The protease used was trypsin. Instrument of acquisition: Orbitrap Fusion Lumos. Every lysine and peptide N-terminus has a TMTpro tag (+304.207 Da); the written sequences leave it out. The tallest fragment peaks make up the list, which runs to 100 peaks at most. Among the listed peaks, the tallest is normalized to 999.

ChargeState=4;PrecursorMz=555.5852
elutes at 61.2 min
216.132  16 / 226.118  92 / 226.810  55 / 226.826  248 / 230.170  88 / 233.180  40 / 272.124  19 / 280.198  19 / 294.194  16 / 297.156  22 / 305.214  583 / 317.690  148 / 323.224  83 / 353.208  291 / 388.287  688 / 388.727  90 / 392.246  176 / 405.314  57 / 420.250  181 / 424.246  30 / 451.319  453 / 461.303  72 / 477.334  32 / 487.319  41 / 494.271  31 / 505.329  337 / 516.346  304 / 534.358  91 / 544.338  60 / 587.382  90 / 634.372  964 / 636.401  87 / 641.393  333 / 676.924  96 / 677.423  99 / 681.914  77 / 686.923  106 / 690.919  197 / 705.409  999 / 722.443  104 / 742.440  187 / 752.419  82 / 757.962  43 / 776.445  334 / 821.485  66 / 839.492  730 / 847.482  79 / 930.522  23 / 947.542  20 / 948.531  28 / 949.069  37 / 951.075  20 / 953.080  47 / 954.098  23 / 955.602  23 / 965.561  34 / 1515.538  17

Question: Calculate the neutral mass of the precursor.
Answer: 2218.312 Da. Working: subtract the proton mass 1.00728 from the m/z, then multiply by 4.

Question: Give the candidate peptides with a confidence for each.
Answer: SLEAAATKPTW[Trp->Kynurenin]K, strong

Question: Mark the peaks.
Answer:
ion	m/z
internal EAA	272.124
tag ion	305.214
b1	392.246
y4(2+)	420.250
y1	451.319
a2	477.334
b2-H2O	487.319
b2	505.329
internal TK-H2O	516.346
internal TK	534.358
b3	634.372
y5(2+)	636.401
y2	641.393
b8-H2O(2+)	681.914
y6(2+)	686.923
b8(2+)	690.919
b4	705.409
y7(2+)	722.443
y3	742.440
y8(2+)	757.962
b5	776.445
y4-H2O	821.485
y4	839.492
b6	847.482
b7-H2O	930.522
b7	948.531

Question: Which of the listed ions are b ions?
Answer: b1, b2, b3, b4, b5, b6, b7 and b8.

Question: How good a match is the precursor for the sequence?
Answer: The deviation from the calculated m/z of 555.5859 is -1.2 ppm.

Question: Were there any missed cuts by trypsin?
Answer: Count: 0.